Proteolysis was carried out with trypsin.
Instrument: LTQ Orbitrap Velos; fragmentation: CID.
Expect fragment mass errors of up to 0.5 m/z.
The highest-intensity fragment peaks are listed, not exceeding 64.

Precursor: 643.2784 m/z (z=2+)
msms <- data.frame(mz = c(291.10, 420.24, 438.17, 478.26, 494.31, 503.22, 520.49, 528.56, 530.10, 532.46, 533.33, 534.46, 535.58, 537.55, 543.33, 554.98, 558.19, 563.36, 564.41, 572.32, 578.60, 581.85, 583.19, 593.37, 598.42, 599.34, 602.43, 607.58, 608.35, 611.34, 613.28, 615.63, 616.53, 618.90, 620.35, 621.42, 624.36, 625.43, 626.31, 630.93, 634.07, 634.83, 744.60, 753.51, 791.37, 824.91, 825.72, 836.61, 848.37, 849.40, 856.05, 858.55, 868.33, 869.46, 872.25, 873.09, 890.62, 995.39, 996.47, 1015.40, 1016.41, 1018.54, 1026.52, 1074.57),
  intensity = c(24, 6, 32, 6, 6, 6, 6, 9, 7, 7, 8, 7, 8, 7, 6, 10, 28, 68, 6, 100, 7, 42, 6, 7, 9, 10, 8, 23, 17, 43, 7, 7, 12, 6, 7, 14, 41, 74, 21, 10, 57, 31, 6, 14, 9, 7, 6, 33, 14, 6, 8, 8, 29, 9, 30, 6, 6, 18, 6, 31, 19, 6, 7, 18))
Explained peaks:
* 291.10 = y3
* 438.17 = y4
* 624.36 = y5
* 753.51 = y6
* 868.33 = y7
* 1015.40 = y8
* 572.32 = y9++
* 533.33 = b5
* 848.37 = b7
* 995.39 = b8
* 420.24 = y4-H2O
* 634.07 = parent-H2O++
* 849.40 = b7 13C
* 869.46 = y7 13C
* 996.47 = b8 13C
* 1016.41 = y8 13C
Rank 1: AAQM(+15.99)DEWFSGK, very high, 98%
Modified residues: oxidation on M4 | Monoisotopic mass: 1284.5445 Da | Precursor error: -1.7 ppm | Matched intensity: 37% | Cleavages seen: 7 of 10 | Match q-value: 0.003 | Neutral mass: 1284.542 Da